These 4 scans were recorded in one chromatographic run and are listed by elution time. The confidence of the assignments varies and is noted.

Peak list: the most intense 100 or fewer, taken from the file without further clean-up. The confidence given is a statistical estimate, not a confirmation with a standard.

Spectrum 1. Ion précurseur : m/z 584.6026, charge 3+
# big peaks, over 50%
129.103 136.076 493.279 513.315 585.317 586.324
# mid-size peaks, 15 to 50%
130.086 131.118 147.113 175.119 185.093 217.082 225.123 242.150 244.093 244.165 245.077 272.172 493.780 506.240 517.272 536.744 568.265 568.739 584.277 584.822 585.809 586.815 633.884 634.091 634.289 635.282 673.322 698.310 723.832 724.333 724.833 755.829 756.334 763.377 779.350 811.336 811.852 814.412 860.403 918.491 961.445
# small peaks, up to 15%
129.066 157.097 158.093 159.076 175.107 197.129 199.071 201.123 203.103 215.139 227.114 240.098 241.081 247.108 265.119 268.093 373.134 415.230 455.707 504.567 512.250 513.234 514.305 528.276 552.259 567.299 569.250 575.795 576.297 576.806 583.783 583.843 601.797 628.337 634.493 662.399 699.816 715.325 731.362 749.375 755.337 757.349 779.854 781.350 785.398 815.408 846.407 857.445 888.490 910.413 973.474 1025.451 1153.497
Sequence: LQDEIQN(deam)M(ox)KEEMAR, probability 0.95; LQDEIQ(deam)NM(ox)KEEMAR, probability 0.05
Assigned peaks for the first candidate: 158.093 -> y1-17; 175.119 -> y1; 225.123 -> b2-17; 242.150 -> b2; 455.707 -> y7^2; 506.240 -> y4; 568.739 -> y9-17^2; 635.282 -> y5; 698.310 -> y11^2; 723.832 -> y12-64^2; 724.333 -> y12-64^2 M+1; 724.833 -> y12-64^2 M+2; 755.829 -> y12^2; 756.334 -> y12^2 M+1; 763.377 -> y6; 811.336 -> y13-17^2; 910.413 -> y7; 961.445 -> y8-64; 1025.451 -> y8; 1153.497 -> y9

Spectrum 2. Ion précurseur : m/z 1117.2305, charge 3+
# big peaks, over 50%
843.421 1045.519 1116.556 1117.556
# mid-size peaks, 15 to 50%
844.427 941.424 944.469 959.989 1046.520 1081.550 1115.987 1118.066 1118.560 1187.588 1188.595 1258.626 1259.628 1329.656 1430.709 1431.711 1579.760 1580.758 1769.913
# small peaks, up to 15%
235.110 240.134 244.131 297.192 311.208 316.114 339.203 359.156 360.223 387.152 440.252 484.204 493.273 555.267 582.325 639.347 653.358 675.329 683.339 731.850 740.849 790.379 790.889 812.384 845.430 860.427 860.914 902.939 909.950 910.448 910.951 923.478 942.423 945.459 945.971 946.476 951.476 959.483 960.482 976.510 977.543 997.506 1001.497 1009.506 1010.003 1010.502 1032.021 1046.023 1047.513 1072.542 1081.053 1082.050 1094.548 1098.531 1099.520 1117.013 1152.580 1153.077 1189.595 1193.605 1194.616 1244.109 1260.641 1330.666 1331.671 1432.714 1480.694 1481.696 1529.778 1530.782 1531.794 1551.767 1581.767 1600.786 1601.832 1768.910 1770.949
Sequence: AEDAPAKEEPKQADVPAAVTAAAATTPAAEDAAAK isolated at M+2, probability 0.99
Assigned peaks: 240.134 -> int. APA; 244.131 -> int. TAA; 297.192 -> int. PAK; 316.114 -> b3; 339.203 -> int. VPAA; 359.156 -> a4; 360.223 -> y4; 387.152 -> b4; 440.252 -> int. PAAVT; 484.204 -> b5; 639.347 -> int. PKQADV; 675.329 -> y7; 683.339 -> b7; 731.850 -> b14-18^2; 740.849 -> b14^2; 790.379 -> b15^2; 812.384 -> b8; 843.421 -> y9; 844.427 -> y9 M+1; 845.430 -> y9 M+2; 909.950 -> b18^2; 910.448 -> b18^2 M+1; 910.951 -> b18^2 M+2; 941.424 -> b9; 942.423 -> b9 M+1; 944.469 -> y10; 959.483 -> b19^2; 959.989 -> b19^2 M+1; 1001.497 -> b20-17^2; 1010.003 -> b20^2; 1010.502 -> b20^2 M+1; 1045.519 -> y11; 1046.520 -> y11 M+1; 1072.542 -> b22-17^2; 1081.053 -> b22^2; 1081.550 -> b22^2 M+1; 1082.050 -> b22^2 M+2; 1098.531 -> y12-18; 1099.520 -> y12-17; 1116.556 -> precursor^3; 1187.588 -> y13; 1188.595 -> y13 M+1; 1189.595 -> y13 M+2; 1193.605 -> b25-18^2; 1244.109 -> b26-18^2; 1258.626 -> y14; 1259.628 -> y14 M+1; 1260.641 -> y14 M+2; 1329.656 -> y15; 1330.666 -> y15 M+1; 1331.671 -> y15 M+2; 1430.709 -> y16; 1431.711 -> y16 M+1; 1432.714 -> y16 M+2; 1480.694 -> b14; 1481.696 -> b14 M+1; 1529.778 -> y17; 1530.782 -> y17 M+1; 1531.794 -> y17 M+2; 1551.767 -> a15; 1579.760 -> b15; 1580.758 -> b15 M+1; 1581.767 -> b15 M+2; 1768.910 -> y20; 1769.913 -> y20 M+1

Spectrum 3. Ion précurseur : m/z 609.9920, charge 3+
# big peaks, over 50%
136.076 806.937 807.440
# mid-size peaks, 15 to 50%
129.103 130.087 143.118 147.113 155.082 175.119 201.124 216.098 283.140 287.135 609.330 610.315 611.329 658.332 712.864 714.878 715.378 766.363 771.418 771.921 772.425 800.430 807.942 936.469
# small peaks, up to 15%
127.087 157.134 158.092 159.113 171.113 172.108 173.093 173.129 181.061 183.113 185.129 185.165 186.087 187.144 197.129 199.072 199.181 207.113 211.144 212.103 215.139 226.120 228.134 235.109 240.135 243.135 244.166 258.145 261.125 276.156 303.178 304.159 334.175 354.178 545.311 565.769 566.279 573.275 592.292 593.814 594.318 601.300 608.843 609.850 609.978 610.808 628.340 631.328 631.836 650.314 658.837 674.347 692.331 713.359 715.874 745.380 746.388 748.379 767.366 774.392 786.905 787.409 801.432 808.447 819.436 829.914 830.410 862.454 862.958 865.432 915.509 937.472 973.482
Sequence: SQALLERDGLAEE(me)VQR, probability 0.80; SQALLERDGLAE(me)EVQR, probability 0.05
Assigned peaks for the first candidate: 158.092 -> y1-17; 175.119 -> y1; 199.072 -> b2-17; 216.098 -> b2; 287.135 -> b3; 303.178 -> y2; 545.311 -> y4; 593.814 -> y10^2; 594.318 -> y10^2 M+1; 658.332 -> y11^2; 658.837 -> y11^2 M+1; 674.347 -> y5; 714.878 -> y12^2; 715.378 -> y12^2 M+1; 715.874 -> y12^2 M+2; 745.380 -> y6; 746.388 -> y6 M+1; 771.418 -> y13^2; 771.921 -> y13^2 M+1; 772.425 -> y13^2 M+2; 806.937 -> y14^2; 807.440 -> y14^2 M+1; 807.942 -> y14^2 M+2; 808.447 -> y14^2 M+3; 862.454 -> y15-17^2; 862.958 -> y15-17^2 M+1

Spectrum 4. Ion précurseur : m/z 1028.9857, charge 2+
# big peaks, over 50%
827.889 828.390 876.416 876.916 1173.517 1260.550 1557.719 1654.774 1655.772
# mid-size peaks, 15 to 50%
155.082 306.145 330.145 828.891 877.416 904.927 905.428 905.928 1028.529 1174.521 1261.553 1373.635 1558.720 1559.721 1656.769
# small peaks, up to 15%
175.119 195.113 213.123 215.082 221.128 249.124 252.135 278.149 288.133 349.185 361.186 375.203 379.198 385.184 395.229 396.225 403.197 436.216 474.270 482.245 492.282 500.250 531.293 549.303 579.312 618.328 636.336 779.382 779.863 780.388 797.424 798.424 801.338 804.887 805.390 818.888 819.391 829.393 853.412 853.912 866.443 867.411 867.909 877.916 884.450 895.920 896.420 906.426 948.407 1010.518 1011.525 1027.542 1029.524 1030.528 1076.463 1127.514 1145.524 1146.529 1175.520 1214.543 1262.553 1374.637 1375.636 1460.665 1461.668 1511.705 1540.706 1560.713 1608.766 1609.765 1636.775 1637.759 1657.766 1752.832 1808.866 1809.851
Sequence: TFGPPPSLSPGAFSYS(fo)SSSR, probability 0.55; TFGPPPSLSPGAFS(fo)YSSSSR, probability 0.30
Assigned peaks for the first candidate: 155.082 -> int. GP; 175.119 -> y1; 195.113 -> int. PP; 221.128 -> a2; 249.124 -> b2; 252.135 -> int. GPP; 278.149 -> a3; 288.133 -> b3-18; 306.145 -> b3; 349.185 -> y3; 375.203 -> a4; 379.198 -> int. PPPS; 385.184 -> b4-18; 395.229 -> int. PPSL; 403.197 -> b4; 436.216 -> y4; 482.245 -> b5-18; 492.282 -> int. PPPSL; 500.250 -> b5; 579.312 -> int. PPPSLS; 797.424 -> b8; 798.424 -> b8 M+1; 801.338 -> y7; 818.888 -> y16-18^2; 819.391 -> y16-18^2 M+1; 827.889 -> y16^2; 828.390 -> y16^2 M+1; 828.891 -> y16^2 M+2; 829.393 -> y16^2 M+3; 866.443 -> b9-18; 867.411 -> y17-18^2; 867.909 -> y17-18^2 M+1; 876.416 -> y17^2; 876.916 -> y17^2 M+1; 877.416 -> y17^2 M+2; 877.916 -> y17^2 M+3; 884.450 -> b9; 895.920 -> y18-18^2; 896.420 -> y18-17^2; 904.927 -> y18^2; 905.428 -> y18^2 M+1; 905.928 -> y18^2 M+2; 906.426 -> y18^2 M+3; 948.407 -> y8; 1076.463 -> y10; 1173.517 -> y11; 1174.521 -> y11 M+1; 1175.520 -> y11 M+2; 1260.550 -> y12; 1261.553 -> y12 M+1; 1262.553 -> y12 M+2; 1373.635 -> y13; 1374.637 -> y13 M+1; 1375.636 -> y13 M+2; 1460.665 -> y14; 1461.668 -> y14 M+1; 1540.706 -> y15-17; 1557.719 -> y15; 1558.720 -> y15 M+1; 1559.721 -> y15 M+2; 1560.713 -> y15 M+3; 1636.775 -> y16-18; 1654.774 -> y16; 1655.772 -> y16 M+1; 1656.769 -> y16 M+2; 1657.766 -> y16 M+3

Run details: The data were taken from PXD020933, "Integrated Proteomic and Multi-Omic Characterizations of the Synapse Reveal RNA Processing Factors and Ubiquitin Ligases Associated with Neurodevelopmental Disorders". Organisms in this study: Homo sapiens and Mus musculus. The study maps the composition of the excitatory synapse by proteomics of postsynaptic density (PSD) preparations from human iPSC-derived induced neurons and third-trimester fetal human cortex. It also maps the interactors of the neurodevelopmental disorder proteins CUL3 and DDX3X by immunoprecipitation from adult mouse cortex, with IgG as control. Recorded for this sample: strain: hiPSC-derived induced neurons; material: induced neurons; time: 3 weeks; extract: postsynaptic density fraction. Proteins were digested with trypsin. The instrument in this experiment was Q Exactive; ions were fragmented by HCD.